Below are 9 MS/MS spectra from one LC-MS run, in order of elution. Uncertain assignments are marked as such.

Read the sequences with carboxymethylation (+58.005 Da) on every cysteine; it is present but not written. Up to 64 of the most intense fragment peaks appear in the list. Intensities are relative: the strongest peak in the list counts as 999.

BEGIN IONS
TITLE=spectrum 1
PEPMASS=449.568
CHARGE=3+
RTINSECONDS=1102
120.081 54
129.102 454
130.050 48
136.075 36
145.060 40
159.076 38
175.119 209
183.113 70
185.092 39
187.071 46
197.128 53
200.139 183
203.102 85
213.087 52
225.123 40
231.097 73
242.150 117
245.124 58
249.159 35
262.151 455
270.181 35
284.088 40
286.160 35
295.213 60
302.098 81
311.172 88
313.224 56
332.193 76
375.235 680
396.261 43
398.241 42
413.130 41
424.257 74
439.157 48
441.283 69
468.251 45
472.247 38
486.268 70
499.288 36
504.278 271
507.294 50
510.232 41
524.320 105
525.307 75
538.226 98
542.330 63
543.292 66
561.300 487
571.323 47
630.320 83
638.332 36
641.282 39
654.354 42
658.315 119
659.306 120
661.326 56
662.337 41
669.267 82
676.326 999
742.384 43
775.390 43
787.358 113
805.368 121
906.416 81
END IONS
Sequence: AKLQTEN[+0.9840]GELSR
Estimated confidence: 99%
Monoisotopic mass: 1345.6838 Da
Explained intensity: 72%
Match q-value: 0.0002
Explained peaks:
175.12: y1
262.15: y2
375.24: y3
504.28: y4
561.30: y5
676.33: y6
805.37: y7
906.42: y8
638.33: y11++
200.14: b2
313.22: b3
441.28: b4
542.33: b5
245.12: y2-NH3
486.27: y4-H2O
543.29: y5-H2O
658.32: y6-H2O
659.31: y6-NH3
787.36: y7-H2O
183.11: b2-NH3
295.21: b3-H2O
424.26: b4-NH3
524.32: b5-H2O
525.31: b5-NH3
159.08: internal GE-CO
187.07: internal GE
203.10: internal TE-CO
213.09: internal TE-H2O
231.10: internal TE
242.15: internal LQ
284.09: internal EN[+0.9840]G-H2O
302.10: internal EN[+0.9840]G

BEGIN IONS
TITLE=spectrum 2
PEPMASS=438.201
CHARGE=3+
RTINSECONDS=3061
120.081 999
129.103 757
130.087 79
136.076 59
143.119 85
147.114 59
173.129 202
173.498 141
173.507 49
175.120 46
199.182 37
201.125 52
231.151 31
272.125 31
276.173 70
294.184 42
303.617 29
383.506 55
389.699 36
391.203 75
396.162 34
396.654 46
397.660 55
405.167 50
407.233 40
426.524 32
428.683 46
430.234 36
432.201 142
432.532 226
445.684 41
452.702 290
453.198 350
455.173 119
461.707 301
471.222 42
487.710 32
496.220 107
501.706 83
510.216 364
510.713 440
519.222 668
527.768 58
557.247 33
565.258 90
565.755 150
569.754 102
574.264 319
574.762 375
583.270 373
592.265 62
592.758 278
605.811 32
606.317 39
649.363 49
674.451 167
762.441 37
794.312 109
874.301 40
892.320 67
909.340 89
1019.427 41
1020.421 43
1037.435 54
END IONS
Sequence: FKDLGEQYFK with a calcium ion in place of two protons (+37.947 Da) (unlocalised)
Estimated confidence: 90%
Explained peaks:
147.11: y1
294.18: y2
405.17: y6++
461.71: y7++
1037.44: y8
519.22: y8++
583.27: y9++
276.17: b2
391.20: b3
428.68: b7++
1019.43: b8
510.22: b8++
129.10: y1-H2O
130.09: y1-NH3
396.16: y6-H2O++
396.65: y6-NH3++
452.70: y7-H2O++
453.20: y7-NH3++
510.71: y8-NH3++
574.26: y9-H2O++
574.76: y9-NH3++
501.71: b8-NH3++
432.20: p-H2O+++
432.53: p-NH3+++
120.08: Imm-F
136.08: Imm-Y
1020.42: b8 isotope

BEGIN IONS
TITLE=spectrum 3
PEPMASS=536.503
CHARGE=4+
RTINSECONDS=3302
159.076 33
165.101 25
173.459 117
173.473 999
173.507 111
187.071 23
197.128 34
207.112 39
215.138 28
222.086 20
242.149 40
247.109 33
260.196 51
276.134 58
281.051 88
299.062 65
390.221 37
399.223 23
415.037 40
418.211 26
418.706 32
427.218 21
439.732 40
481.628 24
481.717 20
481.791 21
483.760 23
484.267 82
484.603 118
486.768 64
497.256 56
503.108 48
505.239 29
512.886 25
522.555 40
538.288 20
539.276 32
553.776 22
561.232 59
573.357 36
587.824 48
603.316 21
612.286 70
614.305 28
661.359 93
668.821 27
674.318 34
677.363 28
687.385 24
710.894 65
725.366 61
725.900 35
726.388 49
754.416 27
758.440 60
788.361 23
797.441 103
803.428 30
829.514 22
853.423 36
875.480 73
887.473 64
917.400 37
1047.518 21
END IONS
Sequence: KMEGDLNEMEIQLS[+27.9949]HANR
Estimated confidence: 40%
Explained peaks:
497.26: y4
612.29: y5
725.37: y6
853.42: y7
427.22: y7++
483.76: y8++
561.23: b5
674.32: b6
788.36: b7
917.40: b8
418.21: y7-H2O++
418.71: y7-NH3++
539.28: y9-H2O++

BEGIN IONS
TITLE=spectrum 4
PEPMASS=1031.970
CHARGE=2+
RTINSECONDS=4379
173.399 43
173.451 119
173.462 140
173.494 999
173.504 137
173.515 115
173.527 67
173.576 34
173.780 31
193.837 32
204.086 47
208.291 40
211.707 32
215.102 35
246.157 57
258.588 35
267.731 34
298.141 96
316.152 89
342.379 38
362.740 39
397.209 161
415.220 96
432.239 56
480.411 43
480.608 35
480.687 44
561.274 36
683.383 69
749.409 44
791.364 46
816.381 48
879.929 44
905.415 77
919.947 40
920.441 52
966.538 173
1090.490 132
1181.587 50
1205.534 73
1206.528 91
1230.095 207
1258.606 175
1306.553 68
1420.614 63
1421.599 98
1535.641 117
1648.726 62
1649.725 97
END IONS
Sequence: DVTVLDNTN[+0.9840]GQNTEEWAR
Estimated confidence: 99%
Monoisotopic mass: 2061.9239 Da
Explained intensity: 32%
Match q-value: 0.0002
Explained peaks:
246.16: y2
432.24: y3
561.27: y4
791.36: y6
905.42: y7
1090.49: y9
1205.53: y10
1306.55: y11
1420.61: y12
1535.64: y13
1648.73: y14
215.10: b2
316.15: b3
415.22: b4
298.14: b3-H2O
397.21: b4-H2O
1206.53: y10 isotope
1649.73: y14 isotope

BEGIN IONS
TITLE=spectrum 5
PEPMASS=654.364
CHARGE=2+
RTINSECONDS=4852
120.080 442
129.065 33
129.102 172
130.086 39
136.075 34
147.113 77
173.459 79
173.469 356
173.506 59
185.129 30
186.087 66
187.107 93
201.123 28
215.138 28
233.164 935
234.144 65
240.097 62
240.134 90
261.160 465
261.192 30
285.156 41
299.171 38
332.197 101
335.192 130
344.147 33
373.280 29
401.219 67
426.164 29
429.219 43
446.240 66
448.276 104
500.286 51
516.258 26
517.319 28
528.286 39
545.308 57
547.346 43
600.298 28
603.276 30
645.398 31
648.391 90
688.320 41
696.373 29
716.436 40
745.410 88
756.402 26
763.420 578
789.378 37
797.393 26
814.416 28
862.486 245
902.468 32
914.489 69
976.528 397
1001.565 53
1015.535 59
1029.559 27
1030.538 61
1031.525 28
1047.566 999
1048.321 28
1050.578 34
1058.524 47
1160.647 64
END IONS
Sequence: FLANVS[+27.9949]TVLTSK
Estimated confidence: 90%
Monoisotopic mass: 1306.7133 Da
Explained intensity: 75%
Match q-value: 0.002
Explained peaks:
147.11: y1
234.14: y2
335.19: y3
448.28: y4
547.35: y5
648.39: y6
763.42: y7
862.49: y8
976.53: y9
1047.57: y10
1160.65: y11
261.16: b2
332.20: b3
446.24: b4
545.31: b5
129.10: y1-H2O
130.09: y1-NH3
745.41: y7-H2O
1029.56: y10-H2O
1030.54: y10-NH3
528.29: b5-NH3
233.16: a2
185.13: internal LA
186.09: internal AN
201.12: internal TV
215.14: internal LT
285.16: internal ANV
299.17: internal LAN
120.08: Imm-F

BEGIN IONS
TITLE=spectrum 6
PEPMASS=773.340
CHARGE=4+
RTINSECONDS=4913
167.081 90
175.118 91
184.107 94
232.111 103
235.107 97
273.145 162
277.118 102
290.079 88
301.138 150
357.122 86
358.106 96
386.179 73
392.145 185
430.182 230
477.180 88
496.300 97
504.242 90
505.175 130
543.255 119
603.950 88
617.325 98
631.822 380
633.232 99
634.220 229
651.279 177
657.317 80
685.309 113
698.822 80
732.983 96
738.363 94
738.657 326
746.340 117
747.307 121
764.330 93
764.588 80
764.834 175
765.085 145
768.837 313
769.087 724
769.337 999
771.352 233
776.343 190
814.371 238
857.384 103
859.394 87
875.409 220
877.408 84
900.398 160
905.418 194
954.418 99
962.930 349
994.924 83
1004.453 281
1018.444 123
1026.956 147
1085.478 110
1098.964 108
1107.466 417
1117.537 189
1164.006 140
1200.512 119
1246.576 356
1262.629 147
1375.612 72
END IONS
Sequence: QMDFELLCQN[+0.9840]GAREPVDNAENCHLAR
Estimated confidence: 99%
Monoisotopic mass: 3089.3277 Da
Explained intensity: 62%
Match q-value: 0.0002
Explained peaks:
175.12: y1
496.30: y4
657.32: y5
771.35: y6
386.18: y6++
900.40: y7
1085.48: y9
1200.51: y10
698.82: y12++
905.42: y16++
603.95: y16+++
962.93: y17++
1026.96: y18++
1107.47: y19++
738.66: y19+++
1164.01: y20++
776.34: y20+++
764.33: b6
877.41: b7
954.42: y8-NH3
1018.44: y18-NH3++
1098.96: y19-NH3++
357.12: b3-H2O
358.11: b3-NH3
505.18: b4-NH3
633.23: b5-H2O
634.22: b5-NH3
747.31: b6-NH3
859.39: b7-H2O
994.92: b17-NH3++
232.11: a2
768.84: p-H2O++++
769.09: p-NH3++++
277.12: internal FE
290.08: internal CQ
392.15: internal DFE
769.34: p-NH3++++ isotope

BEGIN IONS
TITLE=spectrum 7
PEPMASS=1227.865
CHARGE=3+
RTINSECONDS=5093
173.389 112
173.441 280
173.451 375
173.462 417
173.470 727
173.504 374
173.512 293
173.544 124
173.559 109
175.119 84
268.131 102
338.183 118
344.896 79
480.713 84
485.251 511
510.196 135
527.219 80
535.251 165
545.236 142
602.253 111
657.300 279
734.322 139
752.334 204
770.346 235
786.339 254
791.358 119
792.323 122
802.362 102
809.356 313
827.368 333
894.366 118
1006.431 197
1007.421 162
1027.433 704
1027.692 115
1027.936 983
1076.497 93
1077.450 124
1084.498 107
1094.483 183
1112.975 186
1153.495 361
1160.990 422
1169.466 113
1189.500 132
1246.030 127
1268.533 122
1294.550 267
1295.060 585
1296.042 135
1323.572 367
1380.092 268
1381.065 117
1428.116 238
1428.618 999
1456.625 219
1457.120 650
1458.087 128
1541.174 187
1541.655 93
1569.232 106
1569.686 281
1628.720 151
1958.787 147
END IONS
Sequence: GSQGSQGPAGPP[+15.9949]GPP[+15.9949]GP[+15.9949]PGP[+15.9949]PGPSGGGYDFGYEGDFYR
Estimated confidence: 10%
Alternatives: GSQGSQGPAGP[+15.9949]PGPP[+15.9949]GPP[+15.9949]GP[+15.9949]PGPSGGGYDFGYEGDFYR (10%); GSQGSQGPAGP[+15.9949]PGPP[+15.9949]GP[+15.9949]PGPP[+15.9949]GPSGGGYDFGYEGDFYR (10%)
Localization is not certain.
Explained peaks for the first candidate:
175.12: y1
338.18: y2
485.25: y3
657.30: y5
786.34: y6
1006.43: y8
1153.50: y9
1268.53: y10
1027.43: y19++
1160.99: y22++
1189.50: y23++
1246.03: y24++
1294.55: y25++
1428.12: y28++
1456.63: y29++
545.24: b6
602.25: b7
770.35: b9
827.37: b10
1094.48: b13
1628.72: b19
527.22: b6-H2O
752.33: b9-H2O
809.36: b10-H2O
1077.45: b13-NH3
268.13: internal GPP[+15.9949]
535.25: internal PP[+15.9949]GPP[+15.9949]G
1027.94: y19++ isotope
1295.06: y25++ isotope
1457.12: y29++ isotope

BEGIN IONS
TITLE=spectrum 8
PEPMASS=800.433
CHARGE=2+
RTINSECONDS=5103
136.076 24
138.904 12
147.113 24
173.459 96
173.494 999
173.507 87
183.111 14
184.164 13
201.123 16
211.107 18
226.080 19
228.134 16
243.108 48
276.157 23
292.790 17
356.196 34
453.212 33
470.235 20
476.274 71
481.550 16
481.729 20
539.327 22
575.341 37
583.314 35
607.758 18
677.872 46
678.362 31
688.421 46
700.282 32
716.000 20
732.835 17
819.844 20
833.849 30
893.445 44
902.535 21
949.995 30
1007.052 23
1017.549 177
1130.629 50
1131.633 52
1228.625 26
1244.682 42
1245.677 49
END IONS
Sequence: LNQNLN[+0.9840]DVLVSLEK
Estimated confidence: 98%
Monoisotopic mass: 1598.8516 Da
Explained intensity: 33%
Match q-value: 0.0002
Explained peaks:
147.11: y1
276.16: y2
476.27: y4
575.34: y5
688.42: y6
902.54: y8
1017.55: y9
1130.63: y10
1244.68: y11
228.13: b2
356.20: b3
470.24: b4
583.31: b5
677.87: y12-H2O++
678.36: y12-NH3++
211.11: b2-NH3
453.21: b4-NH3
1131.63: y10 isotope
1245.68: y11 isotope

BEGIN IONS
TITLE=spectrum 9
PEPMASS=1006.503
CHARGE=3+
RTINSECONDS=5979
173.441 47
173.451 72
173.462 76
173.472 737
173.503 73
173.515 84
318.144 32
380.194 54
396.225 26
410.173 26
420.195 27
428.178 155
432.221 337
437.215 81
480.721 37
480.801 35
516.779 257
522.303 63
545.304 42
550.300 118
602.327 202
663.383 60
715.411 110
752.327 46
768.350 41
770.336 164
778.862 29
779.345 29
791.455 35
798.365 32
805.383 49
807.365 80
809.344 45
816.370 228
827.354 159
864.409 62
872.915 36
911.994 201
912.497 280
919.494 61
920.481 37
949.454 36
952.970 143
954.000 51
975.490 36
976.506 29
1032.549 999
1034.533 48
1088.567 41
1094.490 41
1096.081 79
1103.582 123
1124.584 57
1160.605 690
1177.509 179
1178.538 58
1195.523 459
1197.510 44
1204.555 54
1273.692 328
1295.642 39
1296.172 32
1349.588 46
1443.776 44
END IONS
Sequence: GPSGEP[+15.9949]GTAGPP[+15.9949]GTPGPQGILGAP[+15.9949]GFLGLP[+15.9949]GSR
Estimated confidence: 70%
Explained peaks:
432.22: y4
545.30: y5
602.33: y6
715.41: y7
919.49: y9
1032.55: y10
516.78: y10++
1103.58: y11
1160.61: y12
1273.69: y13
911.99: y19++
1096.08: y23++
1124.58: y24++
428.18: b5
770.34: b9
827.35: b10
1094.49: b13
1195.52: b14
1349.59: b16
954.00: y20-NH3++
410.17: b5-H2O
752.33: b9-H2O
809.34: b10-H2O
1177.51: b14-H2O
318.14: internal P[+15.9949]GF
380.19: internal PGPQ
396.23: internal PQGI
437.22: internal PGPQG
550.30: internal PGPQGI
912.50: y19++ isotope

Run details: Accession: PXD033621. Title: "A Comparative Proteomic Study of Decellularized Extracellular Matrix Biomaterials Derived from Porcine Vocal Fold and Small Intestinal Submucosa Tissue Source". The sample was taken from Sus scrofa. Conditions of this sample: material: vocal fold; treatment: native (not decellularized). Digestion of the proteins employed trypsin. What were the spectra measured on? Orbitrap Fusion.